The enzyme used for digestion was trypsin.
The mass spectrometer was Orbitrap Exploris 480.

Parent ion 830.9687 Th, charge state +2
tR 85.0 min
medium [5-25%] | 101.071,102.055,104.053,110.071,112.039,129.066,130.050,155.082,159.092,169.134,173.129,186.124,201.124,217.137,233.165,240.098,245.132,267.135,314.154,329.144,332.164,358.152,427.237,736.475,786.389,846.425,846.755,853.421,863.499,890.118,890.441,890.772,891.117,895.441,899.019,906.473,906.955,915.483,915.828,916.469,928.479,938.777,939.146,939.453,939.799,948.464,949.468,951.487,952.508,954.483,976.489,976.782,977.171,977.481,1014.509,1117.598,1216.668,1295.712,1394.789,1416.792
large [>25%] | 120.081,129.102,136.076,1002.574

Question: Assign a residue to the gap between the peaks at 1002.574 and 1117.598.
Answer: Here the gap is 115.024, a match for aspartate (D) with its residue mass of 115.027.

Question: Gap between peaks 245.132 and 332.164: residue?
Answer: A difference of 87.032 is observed; it matches serine (S), residue mass 87.032.

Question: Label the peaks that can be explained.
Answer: 267.135 is y2, 1002.574 is y9, 1117.598 is y10, 1216.668 is y11, 1416.792 is y13, 245.132 is b2, 332.164 is b3, 1295.712 is b12, 1394.789 is b13, 314.154 is b3-H2O, 427.237 is b4-H2O, 853.421 is b8-NH3, 217.137 is a2, 104.053 is M immonium, 120.081 is F immonium

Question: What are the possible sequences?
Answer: IMSIVDPNRLGVVTF
Certainty: 90%
Other candidates: none

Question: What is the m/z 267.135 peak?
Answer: The signal at m/z 267.135 is annotated y2: the last 2 residues (TF), charge 1+.

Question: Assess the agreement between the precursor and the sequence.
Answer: Using the theoretical m/z of 830.9582, one obtains an error of +12.7 ppm.

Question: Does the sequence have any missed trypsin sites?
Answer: 1 in total, after R9.